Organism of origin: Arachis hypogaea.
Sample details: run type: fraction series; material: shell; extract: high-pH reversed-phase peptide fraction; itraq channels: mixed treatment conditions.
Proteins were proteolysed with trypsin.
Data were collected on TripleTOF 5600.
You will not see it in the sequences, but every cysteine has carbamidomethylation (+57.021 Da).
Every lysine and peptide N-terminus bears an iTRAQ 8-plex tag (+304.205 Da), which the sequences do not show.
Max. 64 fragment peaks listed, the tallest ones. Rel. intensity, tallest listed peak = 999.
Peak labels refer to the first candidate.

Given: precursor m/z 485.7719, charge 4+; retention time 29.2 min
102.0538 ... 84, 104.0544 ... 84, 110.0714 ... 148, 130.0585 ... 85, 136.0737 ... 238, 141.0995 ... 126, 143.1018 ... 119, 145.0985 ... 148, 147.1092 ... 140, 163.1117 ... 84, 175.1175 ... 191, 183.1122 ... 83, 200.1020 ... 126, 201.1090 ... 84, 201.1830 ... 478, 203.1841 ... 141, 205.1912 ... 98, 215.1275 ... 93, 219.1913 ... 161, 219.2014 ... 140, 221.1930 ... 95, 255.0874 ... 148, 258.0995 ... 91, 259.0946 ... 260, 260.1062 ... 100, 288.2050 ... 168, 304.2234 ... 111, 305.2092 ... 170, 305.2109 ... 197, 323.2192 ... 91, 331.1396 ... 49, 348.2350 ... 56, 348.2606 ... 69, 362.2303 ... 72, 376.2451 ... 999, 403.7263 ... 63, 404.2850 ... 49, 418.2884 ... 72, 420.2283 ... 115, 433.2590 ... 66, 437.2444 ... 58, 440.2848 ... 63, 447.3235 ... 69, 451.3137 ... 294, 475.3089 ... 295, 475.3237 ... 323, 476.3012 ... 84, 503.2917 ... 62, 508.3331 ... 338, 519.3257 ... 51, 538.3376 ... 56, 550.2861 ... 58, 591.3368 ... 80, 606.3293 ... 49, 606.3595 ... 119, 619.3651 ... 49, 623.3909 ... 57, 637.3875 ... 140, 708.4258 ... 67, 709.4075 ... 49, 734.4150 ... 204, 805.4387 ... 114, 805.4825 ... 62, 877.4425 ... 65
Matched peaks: {"376.2451": "b1", "508.3331": "y2", "475.3237": "b2", "451.3137": "y1", "734.4150": "b4", "305.2109": "whole tag", "637.3875": "y3", "606.3595": "b3", "805.4387": "b5", "102.0538": "imm E", "104.0544": "imm M", "348.2606": "a1", "447.3235": "a2", "708.4258": "y4", "331.1396": "internal MQA", "619.3651": "y3-H2O"}
Top hit: AVMQAAQEVAEGK - near certain
PTMs: only the fixed ones; Monoisotopic mass: 1939.0658 Da; Error: -3.8 ppm; Intensity explained: 37%; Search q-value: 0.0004; Precursor neutral mass: 1939.058 Da; Residues whose order the peaks leave open: A6-V9